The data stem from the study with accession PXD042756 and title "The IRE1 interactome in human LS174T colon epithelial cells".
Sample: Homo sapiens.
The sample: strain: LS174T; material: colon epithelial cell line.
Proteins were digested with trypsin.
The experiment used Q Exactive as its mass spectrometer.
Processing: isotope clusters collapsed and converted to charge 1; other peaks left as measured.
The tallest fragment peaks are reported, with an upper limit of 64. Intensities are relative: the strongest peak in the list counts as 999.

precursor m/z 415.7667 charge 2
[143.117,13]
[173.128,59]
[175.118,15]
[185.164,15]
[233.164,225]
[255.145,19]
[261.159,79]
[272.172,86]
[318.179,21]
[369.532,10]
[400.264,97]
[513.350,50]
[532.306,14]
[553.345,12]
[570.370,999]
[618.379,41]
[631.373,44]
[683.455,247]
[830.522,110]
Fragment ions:
175.118: y1 +R
272.172: y2 +P
400.264: y3 +K
513.350: y4 +L
570.370: y5 +G
683.455: y6 +L
261.159: b2 +FL
318.179: b3 +G
255.145: y2-NH3
553.345: y5-NH3
233.164: a2
830.522: p
Putative peptide: FLGLKPR (almost certain, 99%)
Precursor mass error: +1.7 ppm
Intensity explained: 91%
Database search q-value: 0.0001
Source protein: SH3 domain-binding glutamic acid-rich-like protein 2 (SH3BGRL2, Q9UJC5)
Position in protein: 94-100
Protein's organism: Homo sapiens
Observed mass: 829.519 Da